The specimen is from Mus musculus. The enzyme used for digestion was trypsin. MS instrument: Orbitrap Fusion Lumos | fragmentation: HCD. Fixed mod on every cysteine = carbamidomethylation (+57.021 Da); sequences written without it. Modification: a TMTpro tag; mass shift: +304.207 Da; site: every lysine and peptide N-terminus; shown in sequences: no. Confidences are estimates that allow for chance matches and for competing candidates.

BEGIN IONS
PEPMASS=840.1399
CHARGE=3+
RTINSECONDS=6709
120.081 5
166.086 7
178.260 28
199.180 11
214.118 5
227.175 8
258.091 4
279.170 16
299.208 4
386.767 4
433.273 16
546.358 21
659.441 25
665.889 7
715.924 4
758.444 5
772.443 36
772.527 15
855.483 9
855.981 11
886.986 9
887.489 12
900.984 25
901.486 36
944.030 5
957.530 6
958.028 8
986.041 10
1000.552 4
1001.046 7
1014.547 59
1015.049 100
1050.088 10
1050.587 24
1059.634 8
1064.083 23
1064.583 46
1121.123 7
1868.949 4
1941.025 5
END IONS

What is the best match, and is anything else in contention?
QLLLTADDRVNPCIGGVILF - very high

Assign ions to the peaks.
{"120.081": "imm(F)", "166.086": "y1", "199.180": "internal LL-CO", "214.118": "internal VN", "227.175": "internal LL", "258.091": "internal PC", "279.170": "y2", "433.273": "b1", "546.358": "b2", "659.441": "b3", "665.889": "b9^2", "772.443": "b11^2", "772.527": "b4", "900.984": "b13^2", "901.486": "b13^2 isotope", "957.530": "b14^2", "958.028": "b14^2 isotope", "986.041": "b15^2", "1014.547": "b16^2", "1015.049": "b16^2 isotope", "1059.634": "b7", "1064.083": "b17^2", "1064.583": "b17^2 isotope"}

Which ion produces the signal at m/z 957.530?
m/z 957.530 = b14^2; the first 14 residues (QLLLTADDRVNPCI), charge 2+.

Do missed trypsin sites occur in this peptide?
The count is 1, after R9.

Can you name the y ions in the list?
y1 and y2.